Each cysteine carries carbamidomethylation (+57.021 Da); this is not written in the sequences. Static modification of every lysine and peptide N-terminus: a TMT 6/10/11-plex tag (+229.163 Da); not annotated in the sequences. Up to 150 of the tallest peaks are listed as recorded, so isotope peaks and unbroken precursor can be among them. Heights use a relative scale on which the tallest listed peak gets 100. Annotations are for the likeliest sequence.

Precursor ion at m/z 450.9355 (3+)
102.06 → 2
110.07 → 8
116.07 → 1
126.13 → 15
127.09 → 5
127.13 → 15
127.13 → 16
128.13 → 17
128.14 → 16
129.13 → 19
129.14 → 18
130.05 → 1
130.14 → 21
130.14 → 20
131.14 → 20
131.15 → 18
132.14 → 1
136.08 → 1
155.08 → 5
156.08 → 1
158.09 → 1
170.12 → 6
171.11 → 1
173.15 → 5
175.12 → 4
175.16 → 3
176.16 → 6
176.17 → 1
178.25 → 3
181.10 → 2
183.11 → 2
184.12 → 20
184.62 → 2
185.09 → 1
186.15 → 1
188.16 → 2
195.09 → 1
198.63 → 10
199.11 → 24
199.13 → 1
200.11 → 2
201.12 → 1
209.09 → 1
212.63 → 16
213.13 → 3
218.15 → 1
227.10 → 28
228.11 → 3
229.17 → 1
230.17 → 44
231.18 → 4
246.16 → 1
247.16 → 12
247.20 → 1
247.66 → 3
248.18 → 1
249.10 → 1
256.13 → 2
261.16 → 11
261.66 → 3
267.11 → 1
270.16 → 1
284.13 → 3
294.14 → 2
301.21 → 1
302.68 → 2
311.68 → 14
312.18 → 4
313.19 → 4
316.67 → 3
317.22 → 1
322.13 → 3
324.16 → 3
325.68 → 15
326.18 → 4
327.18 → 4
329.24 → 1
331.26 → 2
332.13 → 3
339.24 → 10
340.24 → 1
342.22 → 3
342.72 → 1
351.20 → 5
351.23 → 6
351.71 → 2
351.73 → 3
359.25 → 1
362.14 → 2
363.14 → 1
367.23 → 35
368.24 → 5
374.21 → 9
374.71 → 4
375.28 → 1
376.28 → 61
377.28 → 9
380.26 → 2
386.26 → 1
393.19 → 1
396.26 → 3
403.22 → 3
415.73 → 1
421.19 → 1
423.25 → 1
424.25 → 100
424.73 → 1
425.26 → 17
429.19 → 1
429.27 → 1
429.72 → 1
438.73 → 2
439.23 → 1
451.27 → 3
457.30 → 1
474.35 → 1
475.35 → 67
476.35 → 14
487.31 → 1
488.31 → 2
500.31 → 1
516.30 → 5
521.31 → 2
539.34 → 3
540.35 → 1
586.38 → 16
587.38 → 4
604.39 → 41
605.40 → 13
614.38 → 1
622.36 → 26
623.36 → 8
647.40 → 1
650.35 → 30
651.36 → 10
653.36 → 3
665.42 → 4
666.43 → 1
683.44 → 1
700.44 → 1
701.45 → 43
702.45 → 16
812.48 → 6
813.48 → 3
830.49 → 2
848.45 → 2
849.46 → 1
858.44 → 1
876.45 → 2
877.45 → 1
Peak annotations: 376.28 -> y1 +K; 475.35 -> y2 +V; 604.39 -> y3 +E; 701.45 -> y4 +P; 351.23 -> y4++; 830.49 -> y5 +E; 367.23 -> b1 +H; 184.12 -> b1++; 424.25 -> b2 +G; 212.63 -> b2++; 521.31 -> b3 +P; 261.16 -> b3++; 650.35 -> b4 +E; 325.68 -> b4++; 374.21 -> b5++ +P; 876.45 -> b6 +E; 438.73 -> b6++; 359.25 -> y1-NH3; 586.38 -> y3-H2O; 683.44 -> y4-H2O; 342.22 -> y4-H2O++; 812.48 -> y5-H2O; 316.67 -> b4-H2O++; 858.44 -> b6-H2O; 429.72 -> b6-H2O++; 339.24 -> a1; 396.26 -> a2; 622.36 -> a4; 848.45 -> a6; 127.09 -> int. GP-CO; 155.08 -> int. GP; 199.11 -> int. PE-CO; 209.09 -> int. PE-H2O; 227.10 -> int. PE; 284.13 -> int. GPE; 324.16 -> int. PEP; 102.06 -> imm(E); 110.07 -> imm(H); 230.17 -> cleaved tag; 126.13 -> tag reporter; 127.13 -> tag reporter; 127.13 -> tag reporter; 128.13 -> tag reporter; 128.14 -> tag reporter; 129.13 -> tag reporter; 129.14 -> tag reporter; 130.14 -> tag reporter; 130.14 -> tag reporter; 131.14 -> tag reporter; 131.15 -> tag reporter; 132.14 -> tag reporter isotope; 184.62 -> b1++ isotope; 200.11 -> int. PE-CO isotope; 213.13 -> b2++ isotope; 228.11 -> int. PE isotope; 231.18 -> cleaved tag isotope; 261.66 -> b3++ isotope; 326.18 -> b4++ isotope; 340.24 -> a1 isotope; 342.72 -> y4-H2O++ isotope; 351.73 -> y4++ isotope; 368.24 -> b1 isotope; 374.71 -> b5++ isotope; 377.28 -> y1 isotope; 425.26 -> b2 isotope; 439.23 -> b6++ isotope; 476.35 -> y2 isotope; 587.38 -> y3-H2O isotope; 605.40 -> y3 isotope; 623.36 -> a4 isotope; 651.36 -> b4 isotope; 702.45 -> y4 isotope; 813.48 -> y5-H2O isotope; 849.46 -> a6 isotope; 877.45 -> b6 isotope
Likeliest peptide: HGPEPEVK
Match probability: 99%
Chemical formula: C55[13C]8H101N13[15N]2O17
Matched intensity: 85%
Backbone bonds with an ion: 7 of 7

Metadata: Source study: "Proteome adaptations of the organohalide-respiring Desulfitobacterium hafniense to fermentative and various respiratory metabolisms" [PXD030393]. Organism: Desulfitobacterium hafniense DCB-2. Sample details: strain: DCB-2; material: cells; extract: OFF-Gel peptide fraction; fraction: 05. Protein cleavage by trypsin. The instrument in this experiment was Orbitrap Fusion Lumos; ions were fragmented by HCD.